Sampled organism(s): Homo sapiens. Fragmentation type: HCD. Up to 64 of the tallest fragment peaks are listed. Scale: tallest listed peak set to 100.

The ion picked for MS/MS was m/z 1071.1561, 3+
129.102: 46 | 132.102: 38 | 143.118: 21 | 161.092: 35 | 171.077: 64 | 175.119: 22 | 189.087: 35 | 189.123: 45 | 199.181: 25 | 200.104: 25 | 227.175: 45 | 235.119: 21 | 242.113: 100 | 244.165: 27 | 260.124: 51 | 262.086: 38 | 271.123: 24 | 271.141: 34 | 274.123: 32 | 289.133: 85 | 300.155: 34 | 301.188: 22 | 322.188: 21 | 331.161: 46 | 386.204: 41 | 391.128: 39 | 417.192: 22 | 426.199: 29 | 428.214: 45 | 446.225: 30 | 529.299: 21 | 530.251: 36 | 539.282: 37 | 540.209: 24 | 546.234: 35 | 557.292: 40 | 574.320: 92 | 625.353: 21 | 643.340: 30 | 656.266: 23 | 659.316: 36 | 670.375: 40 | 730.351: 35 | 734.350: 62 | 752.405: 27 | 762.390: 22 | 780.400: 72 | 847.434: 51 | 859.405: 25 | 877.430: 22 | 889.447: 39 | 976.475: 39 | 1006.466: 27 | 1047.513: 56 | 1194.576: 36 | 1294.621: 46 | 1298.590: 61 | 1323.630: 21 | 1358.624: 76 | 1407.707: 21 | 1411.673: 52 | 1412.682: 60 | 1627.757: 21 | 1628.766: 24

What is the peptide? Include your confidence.
#1 TSAAQAIHPGC[Carbamidomethyl]GFLSENM[Oxidation]EFAELC[Carbamidomethyl]KQEGI (0.99)

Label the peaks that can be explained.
{"132.102": "y1", "161.092": "a2", "171.077": "b2-18", "189.087": "b2", "189.123": "y2", "200.104": "int(AQ)", "235.119": "int(HP)", "242.113": "b3-18", "260.124": "b3", "262.086": "int(NM[Oxidation])", "271.141": "int(AAQ)", "274.123": "int(LC[Carbamidomethyl])", "289.133": "int(C[Carbamidomethyl]K)", "300.155": "y3-18", "322.188": "int(AIH)", "331.161": "b4", "386.204": "int(KQE)", "391.128": "int(ENM[Oxidation])", "417.192": "int(C[Carbamidomethyl]KQ)", "428.214": "y4-18", "446.225": "y4", "530.251": "b6", "546.234": "int(C[Carbamidomethyl]KQE)", "557.292": "y5-17", "574.320": "y5", "643.340": "b7", "734.350": "y6", "752.405": "a8", "762.390": "b8-18", "780.400": "b8", "847.434": "y7", "976.475": "y8", "1047.513": "y9", "1194.576": "y10", "1298.590": "b13", "1323.630": "y11", "1411.673": "b14", "1412.682": "b14 M+1", "1627.757": "b16", "1628.766": "b16 M+1"}

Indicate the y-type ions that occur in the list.
y1, y2, y4, y5, y6, y7, y8, y9, y10 and y11.